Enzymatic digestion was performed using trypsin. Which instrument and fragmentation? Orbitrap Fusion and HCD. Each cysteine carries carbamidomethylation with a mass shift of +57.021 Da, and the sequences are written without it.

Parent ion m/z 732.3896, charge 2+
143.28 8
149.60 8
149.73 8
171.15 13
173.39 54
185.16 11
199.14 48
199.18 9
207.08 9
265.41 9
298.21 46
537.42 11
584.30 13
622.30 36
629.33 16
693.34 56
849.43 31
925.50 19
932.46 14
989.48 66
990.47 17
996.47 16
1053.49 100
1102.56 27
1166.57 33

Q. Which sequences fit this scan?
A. VVVIGM(+15.99)GVAGTM(+15.99)AAR [near certain, 99%]

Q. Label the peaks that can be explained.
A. 171.15 (a2+), 199.14 (b2+), 298.21 (b3+), 622.30 (y6+), 693.34 (y7+), 849.43 (y9+), 989.48 (y11-CH4SO+), 996.47 (y10+), 1053.49 (y11+), 1102.56 (y12-CH4SO+), 1166.57 (y12+)

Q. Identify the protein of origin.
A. Alanine dehydrogenase 1 (ald, A0A0D8FYF4), residues 168 to 182.